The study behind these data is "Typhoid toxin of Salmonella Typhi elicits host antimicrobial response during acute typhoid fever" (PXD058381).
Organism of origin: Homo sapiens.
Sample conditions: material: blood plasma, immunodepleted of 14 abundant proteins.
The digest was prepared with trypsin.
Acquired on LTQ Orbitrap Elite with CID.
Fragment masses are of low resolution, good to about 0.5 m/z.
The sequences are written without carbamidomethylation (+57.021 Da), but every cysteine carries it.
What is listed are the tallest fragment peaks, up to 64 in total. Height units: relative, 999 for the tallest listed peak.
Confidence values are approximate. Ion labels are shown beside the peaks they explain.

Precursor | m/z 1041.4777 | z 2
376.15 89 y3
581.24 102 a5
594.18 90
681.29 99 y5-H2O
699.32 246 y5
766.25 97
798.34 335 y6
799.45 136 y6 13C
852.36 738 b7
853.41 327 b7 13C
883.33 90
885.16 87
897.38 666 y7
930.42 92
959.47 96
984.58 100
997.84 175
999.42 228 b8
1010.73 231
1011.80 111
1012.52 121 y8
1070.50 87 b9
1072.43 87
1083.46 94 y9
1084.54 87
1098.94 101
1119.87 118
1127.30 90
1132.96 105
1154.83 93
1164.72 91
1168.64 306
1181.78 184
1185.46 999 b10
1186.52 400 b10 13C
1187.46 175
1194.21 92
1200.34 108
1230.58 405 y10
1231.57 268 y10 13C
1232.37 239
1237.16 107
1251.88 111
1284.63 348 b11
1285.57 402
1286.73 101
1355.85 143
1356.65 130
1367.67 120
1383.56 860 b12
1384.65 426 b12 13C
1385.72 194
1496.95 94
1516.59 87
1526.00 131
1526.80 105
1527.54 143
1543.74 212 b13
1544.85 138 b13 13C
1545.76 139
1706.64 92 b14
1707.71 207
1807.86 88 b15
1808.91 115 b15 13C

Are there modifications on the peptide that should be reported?
No, none.

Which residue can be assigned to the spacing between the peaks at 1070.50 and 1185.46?
The two peaks differ by 114.96; this matches aspartate (D), residue mass 115.03.

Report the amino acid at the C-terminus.
It is lysine (K).

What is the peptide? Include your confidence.
RTMGYQDFADVVCYTQK
Confidence in the match: 99%

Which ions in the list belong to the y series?
y3, y5, y6, y7, y8, y9 and y10.

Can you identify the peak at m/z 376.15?
The ion observed at m/z 376.15 is y3. It represents the last 3 residues (TQK), charge 1+.

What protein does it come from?
Complement factor I (CFI, P05156), residues 202 to 218.

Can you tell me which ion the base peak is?
The m/z 1185.46 peak is b10, meaning the first 10 residues (RTMGYQDFAD), charge 1+.